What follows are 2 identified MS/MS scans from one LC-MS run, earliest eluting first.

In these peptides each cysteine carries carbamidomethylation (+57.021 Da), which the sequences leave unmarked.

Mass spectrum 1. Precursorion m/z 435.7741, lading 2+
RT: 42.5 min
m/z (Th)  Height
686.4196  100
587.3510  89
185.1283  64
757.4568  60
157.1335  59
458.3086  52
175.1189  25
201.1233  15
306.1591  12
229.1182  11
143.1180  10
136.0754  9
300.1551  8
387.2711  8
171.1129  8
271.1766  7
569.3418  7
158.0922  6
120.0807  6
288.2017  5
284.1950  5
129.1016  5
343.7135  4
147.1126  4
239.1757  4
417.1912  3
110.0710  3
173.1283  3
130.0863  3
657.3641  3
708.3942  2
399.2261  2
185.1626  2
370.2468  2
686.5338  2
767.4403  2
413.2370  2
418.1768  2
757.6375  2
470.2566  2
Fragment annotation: {"143.1180": "int(AV-CO)", "157.1335": "a2", "158.0922": "y1-NH3", "171.1129": "int(AV)", "175.1189": "y1", "185.1283": "b2", "201.1233": "int(VE-CO)", "229.1182": "int(VE)", "271.1766": "y2-NH3", "284.1950": "b3", "288.2017": "y2", "300.1551": "int(AVE)", "343.7135": "y6++", "370.2468": "y3-NH3", "387.2711": "y3", "399.2261": "int(VEAV)", "413.2370": "b4", "458.3086": "y4", "569.3418": "y5-H2O", "587.3510": "y5", "686.4196": "y6", "757.4568": "y7"}
Peptide candidates:
* LAVEAVLR [98%]

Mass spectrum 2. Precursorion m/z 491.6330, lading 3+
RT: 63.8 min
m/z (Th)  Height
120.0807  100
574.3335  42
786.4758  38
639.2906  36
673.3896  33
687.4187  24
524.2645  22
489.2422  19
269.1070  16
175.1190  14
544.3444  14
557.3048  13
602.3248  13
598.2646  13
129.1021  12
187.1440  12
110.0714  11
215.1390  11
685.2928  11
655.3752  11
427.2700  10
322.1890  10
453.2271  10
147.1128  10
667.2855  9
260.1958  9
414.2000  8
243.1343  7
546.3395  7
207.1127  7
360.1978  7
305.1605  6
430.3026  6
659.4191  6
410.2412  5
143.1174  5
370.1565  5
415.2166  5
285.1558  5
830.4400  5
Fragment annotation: {"120.0807": "imm F", "129.1021": "y1-H2O", "147.1128": "y1", "187.1440": "y3++", "243.1343": "int(IE)", "260.1958": "y2", "285.1558": "int(NGL)", "410.2412": "b4-NH3", "414.2000": "int(IENG)", "427.2700": "b4", "430.3026": "y4", "544.3444": "y5", "546.3395": "a5", "557.3048": "b5-NH3", "574.3335": "b5", "655.3752": "y6-H2O", "659.4191": "a6", "673.3896": "y6", "687.4187": "b6", "786.4758": "y7"}
Peptide candidates:
* KGIQFLIENGLLK [99%]
Apparently also in the isolation window: TLEAVQDLLEQGR, charge 3, m/z 491.26; its peaks: y1 175.1190, b2 215.1390, y3 360.1978, b4 415.2166, y4 489.2422, y5 602.3248, y7 830.4400

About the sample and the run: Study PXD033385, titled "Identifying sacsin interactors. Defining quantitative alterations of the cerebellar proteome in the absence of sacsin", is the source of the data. Species in the dataset: Homo sapiens and Mus musculus. Conditions of this sample: strain: C57BL/6; material: cerebellum; genotype: Sacs knockout; extract: whole tissue lysate (8 M urea); method: Orbitrap Exploris 480. Peptides were generated by digestion with trypsin. Fragmentation technique: HCD.